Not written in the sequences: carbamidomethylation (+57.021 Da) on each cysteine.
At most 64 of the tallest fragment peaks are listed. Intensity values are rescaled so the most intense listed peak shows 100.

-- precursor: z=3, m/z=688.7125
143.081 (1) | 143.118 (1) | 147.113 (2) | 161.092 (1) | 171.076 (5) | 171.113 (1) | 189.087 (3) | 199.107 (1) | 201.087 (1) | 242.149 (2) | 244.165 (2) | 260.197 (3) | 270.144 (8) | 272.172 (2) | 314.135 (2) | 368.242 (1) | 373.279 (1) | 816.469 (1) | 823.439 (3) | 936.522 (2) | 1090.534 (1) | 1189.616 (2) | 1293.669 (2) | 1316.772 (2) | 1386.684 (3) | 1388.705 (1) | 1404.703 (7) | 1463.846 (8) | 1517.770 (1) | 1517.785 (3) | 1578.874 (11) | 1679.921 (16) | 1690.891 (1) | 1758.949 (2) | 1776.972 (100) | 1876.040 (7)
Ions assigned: y1 = 147.113 | y2 = 260.197 | y3 = 373.279 | y12 = 1316.772 | y13 = 1463.846 | y14 = 1578.874 | y15 = 1679.921 | y16 = 1776.972 | y17 = 1876.040 | b2 = 189.087 | y16-H2O = 1758.949 | b2-H2O = 171.076 | b3-H2O = 270.144 | a2 = 161.092 | int(PT-CO) = 171.113 | int(PT) = 199.107 | int(QL) = 242.149 | int(PTD) = 314.135
Shortlist:
- STVPTDFSSAK(me)IEVSQLLK (80%)
Observed mass: 2063.116 Da

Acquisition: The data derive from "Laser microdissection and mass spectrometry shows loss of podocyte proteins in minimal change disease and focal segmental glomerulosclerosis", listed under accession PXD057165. Organism of origin: Homo sapiens. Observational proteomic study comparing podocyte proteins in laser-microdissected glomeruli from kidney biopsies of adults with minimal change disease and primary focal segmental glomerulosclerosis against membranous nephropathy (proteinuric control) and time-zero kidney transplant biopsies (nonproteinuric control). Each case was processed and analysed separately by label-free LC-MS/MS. Experimental condition: material: kidney glomeruli (laser-microdissected, FFPE biopsy); clinical group: membranous nephropathy. Protease: trypsin. The mass spectrometer was Q Exactive.